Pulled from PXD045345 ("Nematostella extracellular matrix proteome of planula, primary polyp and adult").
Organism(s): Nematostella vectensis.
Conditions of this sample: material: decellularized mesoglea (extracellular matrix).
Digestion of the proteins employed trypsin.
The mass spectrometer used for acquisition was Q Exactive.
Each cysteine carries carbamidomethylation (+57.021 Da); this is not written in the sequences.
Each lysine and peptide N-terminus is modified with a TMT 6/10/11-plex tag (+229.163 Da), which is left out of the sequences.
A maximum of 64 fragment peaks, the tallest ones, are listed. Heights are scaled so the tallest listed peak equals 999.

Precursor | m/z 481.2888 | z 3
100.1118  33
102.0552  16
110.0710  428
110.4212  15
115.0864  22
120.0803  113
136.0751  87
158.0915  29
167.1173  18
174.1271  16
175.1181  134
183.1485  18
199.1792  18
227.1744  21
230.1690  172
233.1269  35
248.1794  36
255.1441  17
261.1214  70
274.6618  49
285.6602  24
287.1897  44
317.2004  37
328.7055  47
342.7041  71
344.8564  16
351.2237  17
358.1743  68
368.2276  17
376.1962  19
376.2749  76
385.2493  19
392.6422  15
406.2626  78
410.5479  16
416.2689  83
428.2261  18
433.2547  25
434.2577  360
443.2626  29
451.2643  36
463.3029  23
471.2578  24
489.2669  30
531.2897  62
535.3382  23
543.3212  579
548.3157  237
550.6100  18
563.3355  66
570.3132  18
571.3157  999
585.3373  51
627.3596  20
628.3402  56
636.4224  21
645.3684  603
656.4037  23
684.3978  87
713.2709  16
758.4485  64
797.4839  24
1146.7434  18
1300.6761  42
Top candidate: GFHLLPPYIR
Est. probability: 99%
Molecular formula: C68[13C]4H109N16[15N]O14 | Calculated mass: 1440.8444 Da | Precursor error: +0.1 ppm | Matched intensity: 83% | Backbone bonds with an ion: 8 of 9 | Order not shown by the fragments: Y8-I9
Labelled peaks:
- 110.0710: H immonium
- 120.0803: F immonium
- 136.0751: Y immonium
- 158.0915: y1-NH3
- 175.1181: y1
- 199.1792: internal LL-CO
- 227.1744: internal LL
- 230.1690: tag ion
- 233.1269: internal PY-CO
- 261.1214: internal PY
- 274.6618: y4^2
- 287.1897: b1
- 342.7041: b4^2
- 358.1743: internal PPY
- 406.2626: a2
- 433.2547: y3-H2O
- 434.2577: b2
- 451.2643: y3
- 471.2578: internal LPPY
- 531.2897: y4-NH3
- 543.3212: a3
- 548.3157: y4
- 571.3157: b3
- 628.3402: y5-NH3
- 645.3684: y5
- 656.4037: a4
- 684.3978: b4
- 758.4485: y6
- 797.4839: b5